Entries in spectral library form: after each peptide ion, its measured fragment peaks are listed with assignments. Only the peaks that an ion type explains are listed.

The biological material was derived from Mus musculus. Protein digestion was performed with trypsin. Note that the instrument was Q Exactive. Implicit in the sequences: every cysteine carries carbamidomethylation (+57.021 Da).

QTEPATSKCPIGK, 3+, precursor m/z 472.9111
```
1058.576:4.1% "y10"
961.519:9.5% "y9"
890.480:24.0% "y8"
789.432:21.4% "y7"
702.400:10.7% "y6"
585.304:26.6% "y11-H2O++"
574.305:27.9% "y5"
529.789:100.0% "y10++"
520.783:24.3% "y10-H2O++"
509.237:12.5% "b5-H2O"
493.228:6.6% "b9-H2O++"
485.275:4.7% "int. PATSK"
481.262:18.1% "y9++"
466.908:62.5% "p-H2O+++"
445.743:23.1% "y8++"
438.198:4.7% "b4-H2O"
436.739:5.8% "y8-H2O++"
414.273:36.9% "y4"
395.221:10.7% "y7++"
371.176:9.4% "int. CPI"
353.528:14.3% "y10+++"
351.703:5.4% "y6++"
341.147:16.8% "b3-H2O"
317.219:4.3% "y3"
270.146:6.9% "int. PAT"
252.135:4.2% "int. PAT-H2O"
231.098:4.1% "int. TE"
230.115:4.5% "b2"
216.135:7.1% "int. SK"
213.088:15.9% "b2-NH3"
212.104:11.7% "b2-H2O"
204.135:52.9% "y2"
187.109:4.7% "y2-NH3"
186.125:12.6% "y2-H2O"
169.098:20.2% "int. PA"
147.113:14.3% "y1"
141.103:17.3% "int. PA-CO"
133.043:5.0% "imm(C(cam))"
130.087:10.5% "y1-NH3"
129.103:45.2% "y1-H2O"
102.056:46.1% "imm(E)"
101.072:9.8% "a1"
```
Certainty: 0.99

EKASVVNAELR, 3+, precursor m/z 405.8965
```
684.370:8.6% "y6-NH3"
602.329:100.0% "y5"
596.345:5.9% "b6-H2O"
585.299:38.8% "y5-NH3"
515.285:26.7% "b5"
497.274:41.6% "b5-H2O"
488.284:47.6% "y4"
417.247:39.4% "y3"
399.236:11.2% "y3-H2O"
398.206:7.7% "b4-H2O"
357.214:9.0% "int. ASVV"
315.131:7.2% "int. NAE"
311.173:8.6% "b3-H2O"
288.204:75.4% "y2"
271.176:10.7% "y2-NH3"
258.145:18.6% "b2"
240.135:31.4% "b2-H2O"
186.088:11.8% "int. NA"
175.120:44.1% "y1"
158.093:14.0% "y1-NH3"
102.056:7.7% "a1"
```
Certainty: 0.99